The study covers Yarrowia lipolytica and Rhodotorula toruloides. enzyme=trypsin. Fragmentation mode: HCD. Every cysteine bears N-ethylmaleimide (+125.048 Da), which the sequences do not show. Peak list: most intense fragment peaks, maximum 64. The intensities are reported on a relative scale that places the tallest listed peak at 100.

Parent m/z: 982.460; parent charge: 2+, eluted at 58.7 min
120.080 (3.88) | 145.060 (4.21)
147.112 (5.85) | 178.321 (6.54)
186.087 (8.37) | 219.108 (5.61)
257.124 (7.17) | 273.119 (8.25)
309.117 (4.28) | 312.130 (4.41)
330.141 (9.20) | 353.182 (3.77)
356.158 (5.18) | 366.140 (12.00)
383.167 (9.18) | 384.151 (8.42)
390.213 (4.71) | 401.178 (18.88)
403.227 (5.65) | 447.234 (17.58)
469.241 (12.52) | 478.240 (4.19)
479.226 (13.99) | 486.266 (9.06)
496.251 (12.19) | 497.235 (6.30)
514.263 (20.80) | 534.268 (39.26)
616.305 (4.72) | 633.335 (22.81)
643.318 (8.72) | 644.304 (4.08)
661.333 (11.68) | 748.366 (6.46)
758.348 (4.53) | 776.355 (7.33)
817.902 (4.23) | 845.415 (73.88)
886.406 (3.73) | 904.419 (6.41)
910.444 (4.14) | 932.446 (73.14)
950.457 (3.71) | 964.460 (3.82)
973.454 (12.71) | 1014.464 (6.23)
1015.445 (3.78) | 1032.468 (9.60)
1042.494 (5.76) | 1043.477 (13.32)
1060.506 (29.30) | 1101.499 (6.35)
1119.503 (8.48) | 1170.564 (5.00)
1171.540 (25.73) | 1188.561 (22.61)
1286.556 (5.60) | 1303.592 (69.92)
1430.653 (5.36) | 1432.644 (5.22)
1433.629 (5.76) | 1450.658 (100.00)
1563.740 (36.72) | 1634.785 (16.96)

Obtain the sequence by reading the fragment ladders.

With m/z 982.460 and charge 2+, the precursor has a neutral mass of 1962.905 Da.

Here is the y series, read from the C-terminus and starting from water plus a proton (19.018):
y1 147.112: +128.094 = K
y3 390.213: +243.101 = a gap that fits D + Q, or E + N, or G + W (order open)
y4 447.234: +57.021 = G
y5 534.268: +87.034 = S
y6 633.335: +99.067 = V
y7 748.366: +115.031 = D
y8 845.415: +97.049 = P
y9 932.446: +87.031 = S
y10 1060.506: +128.060 = Q
y11 1188.561: +128.055 = Q
y12 1303.592: +115.031 = D
y13 1450.658: +147.066 = F
y14 1563.740: +113.082 = L/I
y15 1634.785: +71.045 = A
The gap from the last y ion to the whole peptide (MH+) is 329.13, which corresponds to residues left unassigned

Here is the b series, read from the N-terminus and starting from a proton (1.007):
b2 145.060: +144.053 = a gap that fits G + S (order open)
b4 330.141: +185.081 = a gap that fits A + N, or G + Q (order open)
b5 401.178: +71.037 = A
b6 514.263: +113.085 = L/I
b7 661.333: +147.070 = F
b8 776.355: +115.022 = D
b9 904.419: +128.064 = Q
b10 1032.468: +128.049 = Q
b11 1119.503: +87.035 = S
b? 1430.653: +311.150 = residues left unassigned

That gives (144.053 Da)(185.081 Da)ALFDQQSPDVSG(243.101 Da)K; these steps do not settle the rest. Mass does not tell L from I, so L stands for either.

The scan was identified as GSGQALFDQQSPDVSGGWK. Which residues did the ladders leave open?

144.053 Da is GS, whose residues add up to 144.053.
185.081 Da is GQ, whose residues add up to 185.080.
243.101 Da is GW, whose residues add up to 243.101.
Total: 1962.907 Da calculated, 1962.905 Da from the precursor.

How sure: confident
Assignments: 120.080 -> Imm-F, 145.060 -> b2, 147.112 -> y1, 186.087 -> int(GQ), 257.124 -> int(QQ), 273.119 -> int(SGQ), 312.130 -> b4-H2O, 330.141 -> b4, 383.167 -> b5-H2O, 384.151 -> b5-NH3, 390.213 -> y3, 401.178 -> b5, 447.234 -> y4, 486.266 -> a6, 496.251 -> b6-H2O, 497.235 -> b6-NH3, 514.263 -> b6, 534.268 -> y5, 616.305 -> y6-NH3, 633.335 -> y6, 643.318 -> b7-H2O, 644.304 -> b7-NH3, 661.333 -> b7, 748.366 -> y7, 758.348 -> b8-H2O, 776.355 -> b8, 817.902 -> y15^2, 845.415 -> y8, 886.406 -> b9-H2O, 904.419 -> b9, 910.444 -> y17^2, 932.446 -> y9, 973.454 -> p-H2O^2, 1014.464 -> b10-H2O, 1015.445 -> b10-NH3, 1032.468 -> b10, 1042.494 -> y10-H2O, 1043.477 -> y10-NH3, 1060.506 -> y10, 1101.499 -> b11-H2O, 1119.503 -> b11, 1170.564 -> y11-H2O, 1171.540 -> y11-NH3, 1188.561 -> y11, 1286.556 -> y12-NH3, 1303.592 -> y12, 1430.653 -> b14, 1432.644 -> y13-H2O, 1433.629 -> y13-NH3, 1450.658 -> y13, 1563.740 -> y14, 1634.785 -> y15